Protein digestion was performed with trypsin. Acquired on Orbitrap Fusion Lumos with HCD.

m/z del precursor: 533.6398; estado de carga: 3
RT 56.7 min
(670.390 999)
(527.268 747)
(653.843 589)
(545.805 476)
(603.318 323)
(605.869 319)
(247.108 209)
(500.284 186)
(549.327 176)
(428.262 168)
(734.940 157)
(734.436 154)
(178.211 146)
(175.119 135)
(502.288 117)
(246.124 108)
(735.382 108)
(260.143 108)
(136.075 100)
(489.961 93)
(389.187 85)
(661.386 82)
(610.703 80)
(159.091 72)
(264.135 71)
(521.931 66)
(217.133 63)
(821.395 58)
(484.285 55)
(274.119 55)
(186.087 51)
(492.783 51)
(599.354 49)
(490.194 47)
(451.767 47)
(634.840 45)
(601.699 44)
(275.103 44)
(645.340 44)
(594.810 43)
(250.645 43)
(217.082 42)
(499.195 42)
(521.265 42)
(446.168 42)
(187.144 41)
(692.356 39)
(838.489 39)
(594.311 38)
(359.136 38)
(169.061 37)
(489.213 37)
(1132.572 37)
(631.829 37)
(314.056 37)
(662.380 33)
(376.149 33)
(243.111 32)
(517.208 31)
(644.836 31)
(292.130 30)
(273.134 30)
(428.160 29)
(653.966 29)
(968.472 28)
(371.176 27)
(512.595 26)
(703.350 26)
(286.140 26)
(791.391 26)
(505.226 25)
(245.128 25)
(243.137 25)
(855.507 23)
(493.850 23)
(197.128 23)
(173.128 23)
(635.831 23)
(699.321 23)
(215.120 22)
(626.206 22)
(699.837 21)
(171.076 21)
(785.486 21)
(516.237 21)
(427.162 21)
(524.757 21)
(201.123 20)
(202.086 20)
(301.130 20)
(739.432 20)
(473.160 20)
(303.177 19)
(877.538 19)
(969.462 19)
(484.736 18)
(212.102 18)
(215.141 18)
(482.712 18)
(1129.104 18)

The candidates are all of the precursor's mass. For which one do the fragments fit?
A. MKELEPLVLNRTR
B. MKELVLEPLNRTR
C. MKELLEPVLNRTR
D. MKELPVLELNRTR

Choose C, MKELLEPVLNRTR. Matched b and y ions stand at 8 for A, 8 for B, 11 for C and 8 for D.

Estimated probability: 99%
Peak assignments: 175.119 [y1]; 260.143 [b2]; 371.176 [b3-H2O]; 389.187 [b3]; 428.262 [y7++]; 489.961 [y12+++]; 492.783 [y8++]; 549.327 [y9++]; 605.869 [y10++]; 661.386 [y11-H2O++]; 662.380 [b11++]; 670.390 [y11++]; 734.436 [y12++]; 734.940 [y12++ isotope]; 838.489 [y7-NH3]; 855.507 [y7]